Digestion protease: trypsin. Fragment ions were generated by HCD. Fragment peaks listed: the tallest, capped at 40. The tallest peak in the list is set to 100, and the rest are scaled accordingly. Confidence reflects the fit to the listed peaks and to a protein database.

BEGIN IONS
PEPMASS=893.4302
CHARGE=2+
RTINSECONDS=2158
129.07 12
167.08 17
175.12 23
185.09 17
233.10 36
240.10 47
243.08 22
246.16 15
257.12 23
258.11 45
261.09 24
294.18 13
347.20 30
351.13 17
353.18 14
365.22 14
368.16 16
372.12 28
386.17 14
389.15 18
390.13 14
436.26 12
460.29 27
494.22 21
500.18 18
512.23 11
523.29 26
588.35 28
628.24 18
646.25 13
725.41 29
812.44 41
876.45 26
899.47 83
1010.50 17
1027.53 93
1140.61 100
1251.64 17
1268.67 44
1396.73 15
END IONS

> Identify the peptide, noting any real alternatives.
{"EMEQQLQSSHQLTAR": "99%"}

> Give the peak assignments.
1140.61 y10; 1027.53 y9; 899.47 y8; 240.10 internal-EQ-H2O; 258.11 internal-EQ; 1268.67 y11; 812.44 y7; 233.10 a2; 347.20 y3; 725.41 y6; 588.35 y5; 372.12 b3-H2O; 460.29 y4; 261.09 b2; 175.12 y1; 257.12 internal-QQ; 243.08 b2-H2O; 389.15 internal-MEQ; 628.24 b5-H2O; 500.18 b4-H2O; 1010.50 y9-NH3; 1251.64 y11-NH3; 368.16 internal-EQQ-H2O; 246.16 y2; 1396.73 y12; 390.13 b3; 386.17 internal-EQQ; 646.25 b5

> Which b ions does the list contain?
b2, b3 and b5.

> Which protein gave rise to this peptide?
Kinesin-like protein KIFC3 (KIFC3, Q9BVG8), residues 295 to 309.

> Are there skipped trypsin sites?
No, none.

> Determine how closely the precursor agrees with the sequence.
By calculation the m/z is 893.4310, which means an error of -1.0 ppm.